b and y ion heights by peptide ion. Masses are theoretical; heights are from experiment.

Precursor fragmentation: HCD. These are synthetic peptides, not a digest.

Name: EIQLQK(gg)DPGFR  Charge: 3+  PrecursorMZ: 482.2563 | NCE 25
175.119 : 2 [y1], 238.634 : 21 [y4²⁺], 243.134 : 4 [b2], 296.148 : 2 [y5²⁺], 322.187 : 2 [y2]
371.193 : 4 [b3], 379.209 : 9 [y3], 417.217 : 16 [y6²⁺], 476.262 : 100 [y4], 481.246 : 8 [y7²⁺]
484.277 : 3 [b4], 537.788 : 16 [y8²⁺], 591.289 : 13 [y5], 601.817 : 6 [y9²⁺], 612.335 : 1 [b5]
833.426 : 5 [y6], 961.485 : 1 [y7]

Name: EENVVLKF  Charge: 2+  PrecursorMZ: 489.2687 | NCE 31
166.086 : 34 [y1], 259.092 : 14 [b2], 294.181 : 100 [y2], 373.135 : 12 [b3], 407.265 : 40 [y3]
472.204 : 11 [b4], 506.334 : 49 [y4], 571.272 : 3 [b5], 605.402 : 8 [y5], 719.445 : 16 [y6]

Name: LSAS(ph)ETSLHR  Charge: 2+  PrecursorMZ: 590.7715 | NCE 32
175.119 : 50 [y1], 201.123 : 52 [b2], 312.178 : 44 [y2], 425.262 : 21 [y3], 512.294 : 77 [y4]
534.229 : 17 [y9²⁺], 613.342 : 100 [y5], 742.384 : 50 [y6], 909.383 : 26 [y7], 1067.452 : 16 [y9]

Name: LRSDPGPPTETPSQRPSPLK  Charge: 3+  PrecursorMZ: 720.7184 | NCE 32
147.113 : 4 [y1], 270.192 : 3 [b2], 285.156 : 3 [b5²⁺], 313.666 : 4 [b6²⁺], 349.221 : 12 [y6²⁺]
357.224 : 1 [b3], 362.193 : 18 [b7²⁺], 410.719 : 9 [b8²⁺], 456.767 : 3 [y8²⁺], 461.243 : 8 [b9²⁺]
472.251 : 60 [b4], 505.293 : 35 [y9²⁺], 525.764 : 8 [b10²⁺], 555.817 : 8 [y10²⁺], 576.288 : 11 [b11²⁺]
624.815 : 1 [b12²⁺], 626.326 : 64 [b6], 668.331 : 4 [b13²⁺], 697.436 : 100 [y6], 723.378 : 11 [b7]
732.360 : 2 [b14²⁺], 767.915 : 9 [y14²⁺], 796.426 : 2 [y15²⁺], 825.494 : 9 [y7], 844.952 : 8 [y16²⁺]
912.526 : 18 [y8], 921.479 : 8 [b9], 1009.579 : 65 [y9], 1050.521 : 21 [b10], 1110.627 : 10 [y10]
1151.569 : 24 [b11], 1239.669 : 3 [y11], 1335.654 : 2 [b13], 1340.717 : 2 [y12], 1437.770 : 6 [y13]
1463.713 : 3 [b14]

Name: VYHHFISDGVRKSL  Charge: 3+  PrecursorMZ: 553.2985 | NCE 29
110.071 : 25 [immonium H], 132.102 : 89 [y1], 263.139 : 16 [b2], 330.214 : 68 [y6²⁺], 342.666 : 11 [b5²⁺]
399.208 : 16 [b6²⁺], 400.198 : 40 [b3], 431.243 : 12 [y8²⁺], 442.724 : 9 [b7²⁺], 487.785 : 10 [y9²⁺]
500.238 : 12 [b8²⁺], 537.257 : 14 [b4], 561.319 : 39 [y10²⁺], 629.849 : 100 [y11²⁺], 659.420 : 18 [y6]
684.325 : 21 [b5], 698.378 : 84 [y12²⁺], 720.381 : 11 [b12²⁺], 774.447 : 14 [y7], 779.910 : 31 [y13²⁺]
861.479 : 54 [y8], 974.563 : 12 [y9], 999.468 : 11 [b8], 1121.631 : 10 [y10]

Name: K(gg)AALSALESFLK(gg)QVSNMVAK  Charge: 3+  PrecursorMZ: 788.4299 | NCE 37
147.113 : 84 [y1], 218.150 : 84 [y2], 314.182 : 22 [b2], 317.218 : 39 [y3], 385.219 : 63 [b3]
448.259 : 28 [y4], 498.303 : 41 [b4], 559.803 : 16 [y9²⁺], 562.302 : 21 [y5], 585.336 : 33 [b5]
649.334 : 100 [y6], 656.373 : 81 [b6], 748.402 : 81 [y7], 769.457 : 51 [b7], 876.461 : 88 [y8]
898.499 : 26 [b8], 985.531 : 38 [b9], 1118.599 : 69 [y9], 1132.600 : 25 [b10]

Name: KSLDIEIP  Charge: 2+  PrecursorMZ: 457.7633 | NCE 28
116.071 : 100 [y1], 229.155 : 7 [y2], 329.218 : 2 [b3], 343.690 : 1 [b6²⁺], 444.245 : 6 [b4]
557.329 : 12 [b5], 686.372 : 45 [b6], 799.456 : 39 [b7]

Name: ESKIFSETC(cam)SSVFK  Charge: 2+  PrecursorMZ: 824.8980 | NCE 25
147.113 : 9 [y1], 217.082 : 1 [b2], 294.181 : 18 [y2], 345.177 : 20 [b3], 393.250 : 3 [y3]
458.261 : 47 [b4], 480.282 : 4 [y4], 567.314 : 5 [y5], 605.329 : 15 [b5], 692.361 : 3 [b6]
716.861 : 22 [y12²⁺], 727.344 : 6 [y6], 760.377 : 21 [y13²⁺], 821.404 : 4 [b7], 828.392 : 20 [y7]
957.435 : 12 [y8], 1044.467 : 52 [y9], 1191.535 : 100 [y10], 1304.619 : 36 [y11], 1355.615 : 6 [b12]

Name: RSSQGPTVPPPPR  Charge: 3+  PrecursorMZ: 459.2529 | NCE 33
175.119 : 5 [y1], 185.116 : 2 [y3²⁺], 233.642 : 25 [y4²⁺], 272.172 : 3 [y2], 282.169 : 54 [y5²⁺]
357.680 : 4 [b7²⁺], 369.224 : 22 [y3], 459.231 : 13 [b4], 466.277 : 52 [y4], 516.253 : 24 [b5]
563.330 : 100 [y5], 662.398 : 2 [y6], 714.353 : 30 [b7], 763.446 : 2 [y7], 813.421 : 19 [b8]

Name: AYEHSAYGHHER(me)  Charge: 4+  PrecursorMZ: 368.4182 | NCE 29
189.135 : 32 [y1], 228.122 : 76 [y3²⁺], 235.108 : 3 [b2], 296.651 : 39 [y4²⁺], 318.177 : 41 [y2]
325.162 : 27 [y5²⁺], 369.841 : 96 [y9³⁺], 406.694 : 52 [y6²⁺], 412.855 : 12 [y10³⁺], 442.212 : 46 [y7²⁺]
455.236 : 93 [y3], 467.209 : 23 [y11³⁺], 485.728 : 100 [y8²⁺], 554.258 : 32 [y9²⁺], 592.295 : 12 [y4]
618.779 : 5 [y10²⁺], 649.316 : 46 [y5], 812.380 : 21 [y6], 883.417 : 15 [y7], 970.449 : 22 [y8]

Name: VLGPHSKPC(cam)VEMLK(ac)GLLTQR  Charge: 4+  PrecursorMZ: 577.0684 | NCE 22
175.119 : 3 [y1], 202.616 : 2 [y3²⁺], 213.160 : 1 [b2], 259.158 : 9 [y4²⁺], 303.178 : 6 [y2]
315.700 : 6 [y5²⁺], 344.211 : 6 [y6²⁺], 404.225 : 54 [y3], 429.264 : 11 [y7²⁺], 485.806 : 1 [y8²⁺]
504.293 : 2 [b5], 517.309 : 69 [y4], 540.286 : 29 [b14³⁺], 559.293 : 40 [b15³⁺], 572.316 : 2 [y14³⁺]
596.988 : 9 [b16³⁺], 602.811 : 4 [b11²⁺], 630.393 : 11 [y5], 634.683 : 5 [b17³⁺], 665.382 : 1 [y11²⁺]
668.331 : 18 [b12²⁺], 687.415 : 73 [y6], 698.371 : 2 [y18³⁺], 724.873 : 42 [b13²⁺], 745.397 : 2 [y12²⁺]
809.926 : 20 [b14²⁺], 838.437 : 100 [b15²⁺], 857.520 : 4 [y7], 894.979 : 36 [b16²⁺]

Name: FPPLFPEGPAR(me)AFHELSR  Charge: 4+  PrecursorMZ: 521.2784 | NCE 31
175.119 : 1 [y1], 245.128 : 13 [b2], 321.172 : 1 [y5²⁺], 375.235 : 5 [y3], 399.888 : 1 [y10³⁺]
418.895 : 7 [y11³⁺], 455.265 : 6 [b4], 494.260 : 27 [y13³⁺], 504.278 : 5 [y4], 543.283 : 14 [y14³⁺]
599.328 : 6 [y10²⁺], 602.334 : 3 [b5], 613.328 : 11 [y16³⁺], 627.839 : 24 [y11²⁺], 645.679 : 6 [y17³⁺]
647.851 : 4 [b12²⁺], 692.360 : 15 [y12²⁺], 740.886 : 100 [y13²⁺], 814.421 : 55 [y14²⁺], 870.963 : 15 [y15²⁺]
919.489 : 1 [y16²⁺]